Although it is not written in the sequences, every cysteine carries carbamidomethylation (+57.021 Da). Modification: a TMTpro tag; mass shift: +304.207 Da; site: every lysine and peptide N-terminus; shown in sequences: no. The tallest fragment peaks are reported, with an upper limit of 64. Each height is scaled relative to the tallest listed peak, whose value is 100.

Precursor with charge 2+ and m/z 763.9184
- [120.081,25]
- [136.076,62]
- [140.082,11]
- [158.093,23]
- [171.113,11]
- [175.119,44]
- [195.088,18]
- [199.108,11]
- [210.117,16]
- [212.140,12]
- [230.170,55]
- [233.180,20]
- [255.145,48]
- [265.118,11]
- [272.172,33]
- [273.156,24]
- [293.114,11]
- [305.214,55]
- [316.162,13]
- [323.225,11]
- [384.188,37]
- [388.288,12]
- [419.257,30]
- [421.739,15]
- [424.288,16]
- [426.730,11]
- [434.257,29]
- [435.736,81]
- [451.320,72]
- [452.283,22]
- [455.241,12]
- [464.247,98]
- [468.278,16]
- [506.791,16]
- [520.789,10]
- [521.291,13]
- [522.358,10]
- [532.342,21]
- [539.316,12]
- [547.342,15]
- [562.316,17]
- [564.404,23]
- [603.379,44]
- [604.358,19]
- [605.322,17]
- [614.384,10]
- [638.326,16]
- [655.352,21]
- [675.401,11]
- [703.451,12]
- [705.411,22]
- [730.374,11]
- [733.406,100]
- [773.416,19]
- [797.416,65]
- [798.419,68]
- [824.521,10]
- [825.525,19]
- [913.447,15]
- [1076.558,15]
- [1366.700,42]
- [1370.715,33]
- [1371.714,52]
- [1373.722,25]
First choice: FSFSVPTGQPR
Posterior probability: 99%
PTMs: only the fixed ones | Bond coverage: 6 of 10 | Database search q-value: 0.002 | Taxon: Rattus norvegicus | Precursor neutral mass: 1525.822 Da | Order not fixed by the main ion series: F3-S4, P6-Q9
Peak annotations: {"175.12": "y1 +R", "272.17": "y2 +P", "655.35": "y6", "452.28": "b1 +F", "539.32": "b2 +S", "773.42": "b4 +FS", "158.09": "y1-NH3", "255.15": "y2-NH3", "638.33": "y6-NH3", "424.29": "a1", "120.08": "Imm-F", "305.21": "cleaved tag"}

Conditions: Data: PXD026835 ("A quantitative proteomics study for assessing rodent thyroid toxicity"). This sample is of Rattus norvegicus origin. Sample details: strain: Wistar (RjHan:WI), male; material: liver; fraction: 1. The protease here was trypsin. MS/MS on Q Exactive HF, fragmentation by HCD.